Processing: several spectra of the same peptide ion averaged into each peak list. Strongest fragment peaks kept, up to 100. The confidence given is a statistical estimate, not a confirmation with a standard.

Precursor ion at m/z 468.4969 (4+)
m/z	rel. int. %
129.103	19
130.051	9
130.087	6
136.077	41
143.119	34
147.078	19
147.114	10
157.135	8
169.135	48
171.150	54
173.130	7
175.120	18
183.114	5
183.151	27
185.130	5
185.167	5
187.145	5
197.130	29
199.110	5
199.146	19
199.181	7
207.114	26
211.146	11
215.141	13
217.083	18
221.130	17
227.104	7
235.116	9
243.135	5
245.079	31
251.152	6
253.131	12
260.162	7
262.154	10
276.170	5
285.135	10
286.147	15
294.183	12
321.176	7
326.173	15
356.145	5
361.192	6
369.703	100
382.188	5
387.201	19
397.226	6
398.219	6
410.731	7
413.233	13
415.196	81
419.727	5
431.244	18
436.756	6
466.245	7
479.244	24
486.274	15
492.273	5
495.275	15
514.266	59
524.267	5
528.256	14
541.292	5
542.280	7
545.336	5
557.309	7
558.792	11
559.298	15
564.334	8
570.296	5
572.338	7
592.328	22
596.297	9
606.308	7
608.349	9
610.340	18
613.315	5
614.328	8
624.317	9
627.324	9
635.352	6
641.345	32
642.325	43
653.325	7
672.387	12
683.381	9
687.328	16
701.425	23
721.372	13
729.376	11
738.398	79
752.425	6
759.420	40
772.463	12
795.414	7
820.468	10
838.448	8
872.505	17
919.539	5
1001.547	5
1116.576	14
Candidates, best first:
- REEVAGIDELSLQHFK 99%
Chemical formula: C82H131N23O27
Peak labels: 415.196: b3, 514.266: b4, 642.325: b6, 759.420: y6, 129.103: y1-H2O, 387.201: a3, 431.244: y3, 872.505: y7, 486.274: a4, 559.298: y4, 1116.576: y9, 413.233: y3-H2O, 294.183: y2, 672.387: y5, 558.792: y9²⁺, 147.114: y1, 624.317: b6-H2O, 614.328: a6, 542.280: y4-NH3, 466.245: int SLQH, 436.756: y7²⁺, 130.087: y1-NH3, 276.170: y2-H2O, 541.292: y4-H2O, 492.273: y8-H2O²⁺, 1001.547: y8

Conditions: Organism(s): Escherichia coli. The peptide ions were fragmented by HCD.